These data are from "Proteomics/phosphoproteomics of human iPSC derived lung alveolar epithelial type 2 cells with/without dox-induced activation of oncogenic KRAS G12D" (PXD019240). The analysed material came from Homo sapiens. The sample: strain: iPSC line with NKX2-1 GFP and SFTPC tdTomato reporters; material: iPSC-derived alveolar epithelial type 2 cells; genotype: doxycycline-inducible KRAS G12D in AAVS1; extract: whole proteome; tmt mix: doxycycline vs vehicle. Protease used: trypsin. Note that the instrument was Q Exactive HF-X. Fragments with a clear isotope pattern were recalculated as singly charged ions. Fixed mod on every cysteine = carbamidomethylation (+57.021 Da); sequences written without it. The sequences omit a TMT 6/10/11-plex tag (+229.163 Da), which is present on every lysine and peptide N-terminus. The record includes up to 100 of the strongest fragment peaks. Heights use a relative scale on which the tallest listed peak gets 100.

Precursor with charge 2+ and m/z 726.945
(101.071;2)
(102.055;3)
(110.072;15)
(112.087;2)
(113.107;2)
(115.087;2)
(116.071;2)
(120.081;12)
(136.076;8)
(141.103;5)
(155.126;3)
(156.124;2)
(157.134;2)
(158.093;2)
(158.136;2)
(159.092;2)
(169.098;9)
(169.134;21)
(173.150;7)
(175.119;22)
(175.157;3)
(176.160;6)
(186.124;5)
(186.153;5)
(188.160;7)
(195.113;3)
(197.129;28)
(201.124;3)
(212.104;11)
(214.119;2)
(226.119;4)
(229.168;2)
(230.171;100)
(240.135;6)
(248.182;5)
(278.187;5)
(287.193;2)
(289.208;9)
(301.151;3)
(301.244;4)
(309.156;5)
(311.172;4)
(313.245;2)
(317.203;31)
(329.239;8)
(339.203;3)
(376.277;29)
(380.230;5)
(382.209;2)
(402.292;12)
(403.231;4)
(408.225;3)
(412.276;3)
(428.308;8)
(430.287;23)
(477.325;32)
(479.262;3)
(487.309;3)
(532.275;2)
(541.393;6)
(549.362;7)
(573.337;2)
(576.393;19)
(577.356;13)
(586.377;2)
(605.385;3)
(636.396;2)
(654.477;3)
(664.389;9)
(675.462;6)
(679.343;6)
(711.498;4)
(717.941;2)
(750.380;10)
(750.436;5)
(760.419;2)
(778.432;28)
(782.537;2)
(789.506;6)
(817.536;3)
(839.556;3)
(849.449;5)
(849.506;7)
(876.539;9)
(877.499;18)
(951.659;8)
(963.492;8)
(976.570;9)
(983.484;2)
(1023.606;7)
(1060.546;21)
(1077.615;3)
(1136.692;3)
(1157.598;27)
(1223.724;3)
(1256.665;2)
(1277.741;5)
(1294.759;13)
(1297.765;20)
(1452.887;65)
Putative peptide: SLFSNVVTK
Assignment confidence: 0.99
Modified residues: only the fixed ones; Molecular formula: C61[13C]8H115N13[15N]2O18; Calculated monoisotopic mass: 1451.8754 Da; Intensity explained: 53%; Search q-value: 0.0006
Identified fragments:
imm F	120.08
tag ion	230.17
a1	289.21
internal-SNV	301.15
b1	317.20
y1	376.28
a2	402.29
b2-H2O	412.28
b2	430.29
y2	477.33
a3	549.36
y3	576.39
b3	577.36
a4	636.40
b4	664.39
y4	675.46
p-H2O++	717.94
a5	750.44
b5-H2O	760.42
b5	778.43
y5	789.51
a6	849.51
y6	876.54
b6	877.50
b7	976.57
y7	1023.61
b8	1077.62
y8	1136.69
p	1452.89